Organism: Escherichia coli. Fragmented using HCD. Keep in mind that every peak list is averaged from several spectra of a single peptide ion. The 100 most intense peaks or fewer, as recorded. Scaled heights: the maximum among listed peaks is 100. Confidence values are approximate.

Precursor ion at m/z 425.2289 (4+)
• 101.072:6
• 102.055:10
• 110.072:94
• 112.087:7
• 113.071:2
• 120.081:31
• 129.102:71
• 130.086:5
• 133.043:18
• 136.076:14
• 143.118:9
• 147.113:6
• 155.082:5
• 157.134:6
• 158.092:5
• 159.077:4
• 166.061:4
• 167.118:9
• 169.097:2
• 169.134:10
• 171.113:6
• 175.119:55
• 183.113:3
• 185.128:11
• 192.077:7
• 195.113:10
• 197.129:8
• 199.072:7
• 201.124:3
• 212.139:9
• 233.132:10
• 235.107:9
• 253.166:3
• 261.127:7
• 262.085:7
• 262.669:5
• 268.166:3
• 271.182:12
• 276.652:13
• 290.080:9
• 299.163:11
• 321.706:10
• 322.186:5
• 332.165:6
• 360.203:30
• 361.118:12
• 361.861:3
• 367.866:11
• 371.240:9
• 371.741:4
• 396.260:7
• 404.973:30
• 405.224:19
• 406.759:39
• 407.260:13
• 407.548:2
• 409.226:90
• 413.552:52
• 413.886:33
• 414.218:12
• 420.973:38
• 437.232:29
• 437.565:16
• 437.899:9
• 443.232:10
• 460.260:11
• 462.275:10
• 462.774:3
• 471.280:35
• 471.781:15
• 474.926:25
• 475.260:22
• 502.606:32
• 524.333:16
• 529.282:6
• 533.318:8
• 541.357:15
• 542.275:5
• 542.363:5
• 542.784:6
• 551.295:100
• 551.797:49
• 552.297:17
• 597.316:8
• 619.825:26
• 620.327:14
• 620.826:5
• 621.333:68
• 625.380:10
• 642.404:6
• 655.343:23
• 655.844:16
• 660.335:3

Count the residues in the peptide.
It has 14 residues.

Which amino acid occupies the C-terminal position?
The residue is arginine (R).

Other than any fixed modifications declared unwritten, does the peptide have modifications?
Modified: yes (oxidation on M2 and carbamidomethylation on C6).

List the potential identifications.
* KM[Oxidation]LAHC[Carbamidomethyl]EAVTPIRR: almost certain

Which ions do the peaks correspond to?
175.119 [y1] | 541.357 [y4] | 271.182 [y4(2+)] | 642.404 [y5] | 321.706 [y5(2+)] | 371.240 [y6(2+)] | 406.759 [y7(2+)] | 471.280 [y8(2+)] | 551.295 [y9(2+)] | 367.866 [y9(3+)] | 619.825 [y10(2+)] | 413.552 [y10(3+)] | 655.343 [y11(2+)] | 437.232 [y11(3+)] | 474.926 [y12(3+)] | 195.113 [b3(2+)] | 460.260 [b4] | 597.316 [b5] | 299.163 [b5(2+)] | 158.092 [y1-NH3] | 524.333 [y4-NH3] | 262.669 [y4-NH3(2+)] | 625.380 [y5-NH3] | 462.275 [y8-H2O(2+)] | 542.784 [y9-NH3(2+)] | 212.139 [b2-CH4SO] | 396.260 [b4-CH4SO] | 443.232 [b4-NH3] | 533.318 [b5-CH4SO] | 409.226 [prec-CH4SO(4+)] | 420.973 [prec-NH3(4+)] | 143.118 [internal AV-CO] | 157.134 [internal LA-CO] | 171.113 [internal AV] | 183.113 [internal VT-H2O] | 185.128 [internal LA] | 201.124 [internal VT] | 233.132 [internal M[Oxidation]L-CO] | 261.127 [internal M[Oxidation]L] | 262.085 [internal C[Carbamidomethyl]E-CO] | 290.080 [internal C[Carbamidomethyl]E] | 322.186 [internal LAH] | 332.165 [internal M[Oxidation]LA] | 361.118 [internal C[Carbamidomethyl]EA] | 102.055 [immonium E] | 110.072 [immonium H] | 112.087 [immonium R-NH3] | 133.043 [immonium C(cam)] | 371.741 [y6(2+) iso1] | 407.260 [y7(2+) iso1] | 413.886 [y10(3+) iso1] | 414.218 [y10(3+) iso2] | 437.565 [y11(3+) iso1] | 437.899 [y11(3+) iso2] | 462.774 [y8-H2O(2+) iso1] | 471.781 [y8(2+) iso1] | 475.260 [y12(3+) iso1] | 542.363 [y4 iso1] | 551.797 [y9(2+) iso1] | 552.297 [y9(2+) iso2] | 620.327 [y10(2+) iso1] | 620.826 [y10(2+) iso2] | 655.844 [y11(2+) iso1]

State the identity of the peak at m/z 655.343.
m/z: 655.343 | Ion: y11(2+) | Description: the last 11 residues (AHCEAVTPIRR), charge 2+

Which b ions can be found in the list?
b3, b4 and b5.

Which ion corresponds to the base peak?
The signal at m/z 551.295 corresponds to y9(2+), namely the last 9 residues (CEAVTPIRR), charge 2+.